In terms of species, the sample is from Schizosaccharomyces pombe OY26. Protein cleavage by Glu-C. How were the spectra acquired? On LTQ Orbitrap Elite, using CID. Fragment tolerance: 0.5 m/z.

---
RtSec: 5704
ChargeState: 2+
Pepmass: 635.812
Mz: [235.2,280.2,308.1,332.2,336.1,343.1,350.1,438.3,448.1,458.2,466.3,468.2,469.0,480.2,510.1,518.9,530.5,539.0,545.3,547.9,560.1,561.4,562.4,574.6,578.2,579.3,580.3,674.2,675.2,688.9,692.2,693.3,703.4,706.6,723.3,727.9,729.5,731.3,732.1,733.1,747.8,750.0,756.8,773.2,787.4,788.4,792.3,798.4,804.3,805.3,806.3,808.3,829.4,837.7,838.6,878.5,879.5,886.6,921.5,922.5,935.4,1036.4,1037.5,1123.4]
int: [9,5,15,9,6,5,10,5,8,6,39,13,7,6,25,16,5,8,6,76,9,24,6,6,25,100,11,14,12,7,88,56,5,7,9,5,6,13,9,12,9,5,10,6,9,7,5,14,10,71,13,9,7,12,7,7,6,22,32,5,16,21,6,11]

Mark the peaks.
y2 (235.2) | b4-NH3 (336.1) | y3 (350.1) | a5 (438.3) | b5-H2O (448.1) | b5 (466.3) | b6-H2O (561.4) | b6-H2O 13C (562.4) | y5 (578.2) | b6 (579.3) | b6 13C (580.3) | y6-H2O (674.2) | y6 (692.2) | y7-H2O (787.4) | y7 (805.3) | y7 13C (806.3) | b8 (808.3) | b9 (921.5) | b9 13C (922.5) | b10 (1036.4) | b10 13C (1037.5) | b11 (1123.4)

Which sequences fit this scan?
#1 SAPPIINDIDSE | confident, 99%

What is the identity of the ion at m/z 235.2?
m/z 235.2 is assigned as y2, that is, the last 2 residues (SE), charge 1+.